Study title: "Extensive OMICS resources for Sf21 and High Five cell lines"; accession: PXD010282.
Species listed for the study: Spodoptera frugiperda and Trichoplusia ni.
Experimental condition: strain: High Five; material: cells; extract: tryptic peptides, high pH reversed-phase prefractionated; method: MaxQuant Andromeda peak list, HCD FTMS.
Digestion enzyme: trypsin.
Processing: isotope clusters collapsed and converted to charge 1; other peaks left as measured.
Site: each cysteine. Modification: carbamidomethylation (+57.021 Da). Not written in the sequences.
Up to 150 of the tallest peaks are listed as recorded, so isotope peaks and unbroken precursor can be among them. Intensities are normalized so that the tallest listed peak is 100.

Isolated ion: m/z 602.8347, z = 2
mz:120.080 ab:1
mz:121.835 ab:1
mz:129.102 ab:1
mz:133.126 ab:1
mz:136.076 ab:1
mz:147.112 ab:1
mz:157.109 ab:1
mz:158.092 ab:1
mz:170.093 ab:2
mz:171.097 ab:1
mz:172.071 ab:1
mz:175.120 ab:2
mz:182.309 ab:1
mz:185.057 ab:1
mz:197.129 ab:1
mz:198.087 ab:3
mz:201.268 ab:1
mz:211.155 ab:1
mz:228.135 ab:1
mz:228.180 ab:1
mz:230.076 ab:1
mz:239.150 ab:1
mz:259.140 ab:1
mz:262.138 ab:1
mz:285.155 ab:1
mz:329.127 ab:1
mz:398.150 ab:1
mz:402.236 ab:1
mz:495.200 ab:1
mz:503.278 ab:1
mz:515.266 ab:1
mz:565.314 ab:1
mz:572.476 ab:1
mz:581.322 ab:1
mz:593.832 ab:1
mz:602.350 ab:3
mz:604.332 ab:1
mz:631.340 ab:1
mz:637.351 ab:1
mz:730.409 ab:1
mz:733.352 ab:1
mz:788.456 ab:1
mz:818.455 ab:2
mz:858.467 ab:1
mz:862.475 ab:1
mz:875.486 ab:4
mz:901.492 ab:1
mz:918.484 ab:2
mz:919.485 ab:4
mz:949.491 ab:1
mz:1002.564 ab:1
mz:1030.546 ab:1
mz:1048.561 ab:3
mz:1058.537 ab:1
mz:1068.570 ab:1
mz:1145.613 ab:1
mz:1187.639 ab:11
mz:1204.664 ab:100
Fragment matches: parent 1204.664; y9 1048.561; y7 818.455; y1 175.120; y8 949.491; b9 1030.546; b6 730.409; b7 858.467; b5 631.340; y1-H2O 157.109; imm. F 120.080; parent-H2O++ 593.832; b2-NH3 239.150; y1-NH3 158.092; y2-NH3 259.140; a2 228.180
Ranking: {"RVMPFVQATR": "90%"}
Modifications: none | Molecular formula: C53H89N17O13S | Precursor mass error: +0.2 ppm | Matched intensity: 71% | Backbone bonds with an ion: 7 of 9 | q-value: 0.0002